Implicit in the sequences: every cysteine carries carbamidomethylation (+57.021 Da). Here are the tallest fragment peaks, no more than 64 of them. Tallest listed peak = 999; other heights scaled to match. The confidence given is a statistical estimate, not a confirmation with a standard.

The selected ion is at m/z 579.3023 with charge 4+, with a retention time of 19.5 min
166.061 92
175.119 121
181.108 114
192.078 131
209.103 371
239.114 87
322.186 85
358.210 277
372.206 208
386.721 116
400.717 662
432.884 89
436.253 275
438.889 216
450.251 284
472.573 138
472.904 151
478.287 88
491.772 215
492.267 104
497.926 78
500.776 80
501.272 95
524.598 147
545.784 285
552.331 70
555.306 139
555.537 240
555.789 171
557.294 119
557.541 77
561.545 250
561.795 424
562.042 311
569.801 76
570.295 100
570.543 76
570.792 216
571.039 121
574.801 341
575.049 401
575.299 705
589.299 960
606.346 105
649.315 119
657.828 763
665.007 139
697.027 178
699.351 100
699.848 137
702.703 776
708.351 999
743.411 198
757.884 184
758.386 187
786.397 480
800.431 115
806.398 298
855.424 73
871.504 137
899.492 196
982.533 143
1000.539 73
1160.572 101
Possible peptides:
1) AHLRQHGVTHSGARPFQCVR, probability 99%
Modifications: only the fixed ones
Molecular formula: C98H156N38O26S
Theoretical neutral mass: 2313.1774 Da
Bond coverage: 13 of 19
Protein: Zinc finger protein 579 (ZNF579, Q8NAF0)
Neutral mass: 2313.180 Da
Order not shown by the fragments: G12-R14, P15-V19
Identified fragments: 175.119 [y1 +R] | 806.398 [y6] | 545.784 [y9²⁺ +GAR] | 589.299 [y10²⁺ +S] | 657.828 [y11²⁺ +H] | 438.889 [y11³⁺] | 708.351 [y12²⁺ +T] | 472.573 [y12³⁺] | 757.884 [y13²⁺ +V] | 786.397 [y14²⁺ +G] | 524.598 [y14³⁺] | 665.007 [y17³⁺ +RQH] | 702.703 [y18³⁺ +L] | 561.545 [y19⁴⁺ +H] | 209.103 [b2 +AH] | 322.186 [b3 +L] | 478.287 [b4 +R] | 606.346 [b5 +Q] | 743.411 [b6 +H] | 372.206 [b6²⁺] | 800.431 [b7 +G] | 400.717 [b7²⁺] | 899.492 [b8 +V] | 450.251 [b8²⁺] | 1000.539 [b9 +T] | 500.776 [b9²⁺] | 1160.572 [y10-NH3] | 649.315 [y11-NH3²⁺] | 699.351 [y12-H2O²⁺] | 699.848 [y12-NH3²⁺] | 982.533 [b9-H2O] | 491.772 [b9-H2O²⁺] | 492.267 [b9-NH3²⁺] | 181.108 [a2] | 871.504 [a8] | 574.801 [p-H2O⁴⁺] | 575.049 [p-NH3⁴⁺] | 239.114 [internal TH] | 472.904 [y12³⁺+i] | 561.795 [y19⁴⁺+i] | 562.042 [y19⁴⁺+2i] | 575.299 [p-NH3⁴⁺+i] | 758.386 [y13²⁺+i]

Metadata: The sample under study is from Homo sapiens. Protein digestion was performed with trypsin. The fragmentation method was HCD.